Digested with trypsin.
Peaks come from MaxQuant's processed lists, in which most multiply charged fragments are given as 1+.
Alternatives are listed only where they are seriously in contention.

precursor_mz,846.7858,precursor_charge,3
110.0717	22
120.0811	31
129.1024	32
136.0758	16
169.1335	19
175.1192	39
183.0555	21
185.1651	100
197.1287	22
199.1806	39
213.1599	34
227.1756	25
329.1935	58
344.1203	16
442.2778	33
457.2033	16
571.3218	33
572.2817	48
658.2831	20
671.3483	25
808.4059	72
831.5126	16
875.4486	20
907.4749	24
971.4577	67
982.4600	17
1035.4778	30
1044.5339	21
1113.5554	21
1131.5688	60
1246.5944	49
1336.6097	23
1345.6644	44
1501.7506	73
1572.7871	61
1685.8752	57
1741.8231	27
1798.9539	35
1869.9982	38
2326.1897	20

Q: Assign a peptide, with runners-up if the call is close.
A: IVDGGNLALLAGVVDSHVHVNEPGR [99%]

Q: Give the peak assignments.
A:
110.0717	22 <imm. H>
120.0811	31 <unknown>
129.1024	32 <unknown>
136.0758	16 <unknown>
169.1335	19 <unknown>
175.1192	39 <y1>
183.0555	21 <unknown>
185.1651	100 <a2>
197.1287	22 <unknown>
199.1806	39 <int(LL-CO)>
213.1599	34 <b2>
227.1756	25 <int(LL)>
329.1935	58 <y3>
344.1203	16 <int(DGGN)>
442.2778	33 <unknown>
457.2033	16 <unknown>
571.3218	33 <unknown>
572.2817	48 <y5>
658.2831	20 <unknown>
671.3483	25 <y6>
808.4059	72 <y7>
831.5126	16 <unknown>
875.4486	20 <unknown>
907.4749	24 <y8>
971.4577	67 <unknown>
982.4600	17 <unknown>
1035.4778	30 <unknown>
1044.5339	21 <y9>
1113.5554	21 <y10-H2O>
1131.5688	60 <y10>
1246.5944	49 <y11>
1336.6097	23 <unknown>
1345.6644	44 <y12>
1501.7506	73 <y14>
1572.7871	61 <y15>
1685.8752	57 <y16>
1741.8231	27 <unknown>
1798.9539	35 <y17>
1869.9982	38 <y18>
2326.1897	20 <y23>

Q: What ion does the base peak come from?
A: The signal at m/z 185.1651 is annotated a2: the first 2 residues (IV), charge 1+, minus CO.

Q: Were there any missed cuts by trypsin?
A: The peptide contains none.

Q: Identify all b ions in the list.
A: b2.